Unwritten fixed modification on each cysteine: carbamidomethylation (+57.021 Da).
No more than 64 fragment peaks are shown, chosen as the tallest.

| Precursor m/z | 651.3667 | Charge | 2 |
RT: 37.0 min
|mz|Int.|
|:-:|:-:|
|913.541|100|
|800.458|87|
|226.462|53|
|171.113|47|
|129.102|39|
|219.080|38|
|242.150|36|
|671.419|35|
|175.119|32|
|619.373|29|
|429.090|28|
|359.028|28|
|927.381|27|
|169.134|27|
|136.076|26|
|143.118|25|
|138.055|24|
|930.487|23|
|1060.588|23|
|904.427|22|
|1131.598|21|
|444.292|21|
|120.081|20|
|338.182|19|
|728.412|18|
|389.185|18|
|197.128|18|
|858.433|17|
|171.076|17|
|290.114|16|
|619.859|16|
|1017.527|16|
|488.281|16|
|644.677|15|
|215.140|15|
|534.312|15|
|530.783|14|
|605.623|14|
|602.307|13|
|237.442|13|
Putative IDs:
1. VAAM[Oxidation]LENLAVVR (confidence 0.99)
Modifications: oxidation on M4 | Molecular formula: C56H100N16O17S | Precursor mass error: +1.2 ppm | Cleavages seen: 7 of 11 | Precursor neutral mass: 1300.719 Da
Fragment assignments:
m/z 143.12: a2
m/z 171.11: b2
m/z 175.12: y1
m/z 219.08: internal-AM[Oxidation]
m/z 242.15: b3
m/z 290.11: internal-AAM[Oxidation]
m/z 389.19: b4
m/z 444.29: y4
m/z 671.42: y6
m/z 800.46: y7
m/z 858.43: b8
m/z 913.54: y8
m/z 1060.59: y9
m/z 1131.60: y10

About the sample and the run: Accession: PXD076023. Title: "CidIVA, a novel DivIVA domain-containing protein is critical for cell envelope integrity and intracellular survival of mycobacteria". Conditions of this sample: organism: Mycobacterium smegmatis; material: cell lysate immunoprecipitate; treatment: anti-FLAG pull-down; time: 12 h growth. Digest: trypsin. Instrument: orbitrap, HCD.